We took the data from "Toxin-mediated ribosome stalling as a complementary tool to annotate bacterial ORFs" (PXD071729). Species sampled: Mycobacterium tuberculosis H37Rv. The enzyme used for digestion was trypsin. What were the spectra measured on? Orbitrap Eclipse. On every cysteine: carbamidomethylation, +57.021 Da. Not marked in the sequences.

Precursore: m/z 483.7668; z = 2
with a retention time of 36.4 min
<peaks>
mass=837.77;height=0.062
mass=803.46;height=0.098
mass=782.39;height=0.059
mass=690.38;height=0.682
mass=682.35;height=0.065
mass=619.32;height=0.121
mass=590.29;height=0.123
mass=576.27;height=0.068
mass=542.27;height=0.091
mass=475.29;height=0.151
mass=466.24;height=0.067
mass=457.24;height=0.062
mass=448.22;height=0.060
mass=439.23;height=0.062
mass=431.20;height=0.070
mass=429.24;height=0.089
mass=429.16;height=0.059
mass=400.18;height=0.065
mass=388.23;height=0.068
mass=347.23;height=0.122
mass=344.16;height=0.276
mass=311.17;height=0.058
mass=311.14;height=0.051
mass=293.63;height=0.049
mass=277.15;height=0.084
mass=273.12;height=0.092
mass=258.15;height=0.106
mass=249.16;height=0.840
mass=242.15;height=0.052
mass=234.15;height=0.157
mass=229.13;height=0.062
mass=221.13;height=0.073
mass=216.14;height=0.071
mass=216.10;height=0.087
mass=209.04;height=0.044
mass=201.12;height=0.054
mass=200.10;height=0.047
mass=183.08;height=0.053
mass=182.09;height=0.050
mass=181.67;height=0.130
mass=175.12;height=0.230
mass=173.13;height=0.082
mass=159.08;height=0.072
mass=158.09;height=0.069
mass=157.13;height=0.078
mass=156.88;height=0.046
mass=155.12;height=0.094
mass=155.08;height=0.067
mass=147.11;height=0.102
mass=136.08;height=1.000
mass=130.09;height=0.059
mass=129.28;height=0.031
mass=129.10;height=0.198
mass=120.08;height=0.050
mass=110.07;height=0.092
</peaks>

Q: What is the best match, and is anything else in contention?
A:
#1 YISQGAISK, 99%

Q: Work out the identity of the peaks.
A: 136.08 imm(Y); 249.16 a2; 690.38 y7; 344.16 int. SQGA; 129.10 y1-H2O; 234.15 y2; 475.29 y5; 347.23 y3; 147.11 y1; 803.46 y8; 273.12 int. SQG; 216.10 int. SQ; 277.15 b2; 216.14 y2-H2O; 130.09 y1-NH3; 201.12 y4-NH3^2; 242.15 int. GAI